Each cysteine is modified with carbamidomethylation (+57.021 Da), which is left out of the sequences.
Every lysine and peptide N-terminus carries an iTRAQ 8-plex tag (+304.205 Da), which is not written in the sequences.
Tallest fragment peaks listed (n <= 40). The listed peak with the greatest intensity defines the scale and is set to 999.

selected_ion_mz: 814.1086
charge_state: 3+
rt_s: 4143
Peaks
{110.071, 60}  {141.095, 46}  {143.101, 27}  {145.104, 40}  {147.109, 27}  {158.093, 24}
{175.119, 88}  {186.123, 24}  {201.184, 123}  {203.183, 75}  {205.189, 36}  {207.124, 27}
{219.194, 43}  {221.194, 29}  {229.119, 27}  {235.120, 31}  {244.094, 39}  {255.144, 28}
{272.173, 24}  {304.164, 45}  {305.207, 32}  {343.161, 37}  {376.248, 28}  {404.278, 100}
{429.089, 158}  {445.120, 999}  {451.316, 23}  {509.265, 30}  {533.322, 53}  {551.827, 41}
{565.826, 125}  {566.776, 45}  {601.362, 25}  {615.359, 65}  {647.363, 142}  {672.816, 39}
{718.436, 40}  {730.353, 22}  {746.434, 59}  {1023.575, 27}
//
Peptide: VENVLSGLGEDASKEER (very likely)
Modified residues: only the fixed ones; Intensity explained: 21%; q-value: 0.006; Source protein: Shroom family member 3 (Shroom3, A0ABK0LXV9); Residues: 1849-1865; Observed mass: 2439.304 Da; Order not fixed by the main ion series: L5-D11, A12-E15
Fragment assignments: 647.363 b3; 404.278 b1; 175.119 y1; 746.434 b4; 533.322 b2; 304.164 y2; 718.436 a4; 305.207 cleaved tag; 1023.575 y6; 158.093 y1-NH3

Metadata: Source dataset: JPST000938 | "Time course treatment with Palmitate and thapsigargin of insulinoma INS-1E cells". Taxonomy: Rattus rattus. Conditions of this sample: material: INS-1E insulinoma cells; strain: INS-1E. Digestion enzyme: trypsin. Acquisition details: instrument LTQ Orbitrap Velos, fragmentation HCD.